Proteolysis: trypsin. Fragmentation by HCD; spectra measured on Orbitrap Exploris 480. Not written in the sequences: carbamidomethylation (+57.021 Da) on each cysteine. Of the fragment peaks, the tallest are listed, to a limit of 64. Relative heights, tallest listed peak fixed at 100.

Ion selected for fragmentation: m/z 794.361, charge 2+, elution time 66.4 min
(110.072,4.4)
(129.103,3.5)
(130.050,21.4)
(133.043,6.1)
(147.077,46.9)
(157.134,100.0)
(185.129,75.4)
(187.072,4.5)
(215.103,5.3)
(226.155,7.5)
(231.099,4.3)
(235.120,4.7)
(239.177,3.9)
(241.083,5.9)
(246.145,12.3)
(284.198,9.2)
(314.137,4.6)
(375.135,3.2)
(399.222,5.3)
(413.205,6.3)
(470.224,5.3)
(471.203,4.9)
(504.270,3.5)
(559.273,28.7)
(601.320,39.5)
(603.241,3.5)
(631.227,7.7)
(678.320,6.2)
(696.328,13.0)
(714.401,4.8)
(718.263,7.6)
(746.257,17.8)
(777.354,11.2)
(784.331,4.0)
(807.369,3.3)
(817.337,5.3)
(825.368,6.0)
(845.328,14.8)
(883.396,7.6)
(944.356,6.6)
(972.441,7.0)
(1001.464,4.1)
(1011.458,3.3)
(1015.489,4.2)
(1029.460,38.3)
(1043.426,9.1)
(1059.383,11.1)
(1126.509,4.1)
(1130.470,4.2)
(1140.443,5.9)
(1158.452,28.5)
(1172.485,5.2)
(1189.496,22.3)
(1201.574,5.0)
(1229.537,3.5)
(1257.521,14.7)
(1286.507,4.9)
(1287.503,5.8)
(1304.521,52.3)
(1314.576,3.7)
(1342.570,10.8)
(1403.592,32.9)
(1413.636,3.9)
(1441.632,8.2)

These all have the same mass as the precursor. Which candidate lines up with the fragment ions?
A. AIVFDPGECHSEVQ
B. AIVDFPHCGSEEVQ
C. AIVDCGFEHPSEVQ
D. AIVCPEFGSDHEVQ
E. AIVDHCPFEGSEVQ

Choose C, AIVDCGFEHPSEVQ.

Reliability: high, 99%
Identified fragments:
110.072  imm H
130.050  y1-NH3
133.043  imm C(cam)
147.077  y1
157.134  a2
185.129  b2
215.103  int. VD
235.120  int. HP
246.145  y2
284.198  b3
314.137  int. PSE
375.135  int. VDC
399.222  b4
413.205  int. PSEV
559.273  y5
678.320  y6-H2O
696.328  y6
807.369  y7-H2O
825.368  y7
972.441  y8
1011.458  y9-H2O
1126.509  b10
1189.496  y10
1286.507  y11-H2O
1287.503  y11-NH3
1304.521  y11
1314.576  a12
1342.570  b12
1403.592  y12
1441.632  b13